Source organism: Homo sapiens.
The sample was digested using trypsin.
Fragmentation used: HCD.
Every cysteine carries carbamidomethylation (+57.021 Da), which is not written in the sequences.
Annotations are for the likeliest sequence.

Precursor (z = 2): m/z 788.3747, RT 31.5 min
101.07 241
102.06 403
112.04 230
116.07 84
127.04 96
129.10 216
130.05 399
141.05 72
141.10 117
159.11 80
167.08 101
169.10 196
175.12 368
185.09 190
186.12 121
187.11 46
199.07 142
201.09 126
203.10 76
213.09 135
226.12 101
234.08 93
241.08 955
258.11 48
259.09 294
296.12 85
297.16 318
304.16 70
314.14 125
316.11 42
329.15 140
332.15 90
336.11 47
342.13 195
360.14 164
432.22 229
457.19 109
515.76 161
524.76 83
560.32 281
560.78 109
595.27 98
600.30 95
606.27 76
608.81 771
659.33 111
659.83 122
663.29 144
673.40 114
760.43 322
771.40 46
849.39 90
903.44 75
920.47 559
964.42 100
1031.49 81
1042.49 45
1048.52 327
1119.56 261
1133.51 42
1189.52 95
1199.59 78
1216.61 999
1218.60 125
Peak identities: 101.07 imm(Q); 102.06 a1; 130.05 b1; 141.10 internal PA-CO; 169.10 internal PA; 175.12 y1; 241.08 b2-H2O; 258.11 internal QE; 259.09 b2; 297.16 internal PAQ; 304.16 y2; 332.15 a3; 342.13 b3-H2O; 360.14 b3; 432.22 y3; 457.19 b4; 515.76 y8-H2O++; 524.76 y8++; 560.32 y4; 600.30 y10-NH3++; 608.81 y10++; 659.33 y11++; 659.83 y11++ isotope; 673.40 y5; 760.43 y6; 903.44 y7-NH3; 920.47 y7; 1031.49 y8-NH3; 1048.52 y8; 1119.56 y9; 1199.59 y10-NH3; 1216.61 y10
Peptide call: [+42.0106]-SETPAQCSIKQER
Conf.: 99%
Runners-up: nothing close
Modified residues: acetylation on the N-terminus
Theoretical neutral mass: 1574.7359 Da
Share of listed intensity explained: 72%
Bonds covered: 12 of 12
Protein: Transcription factor ETV6 (ETV6, P41212)
Position in protein: 2-14
Measured neutral mass: 1574.735 Da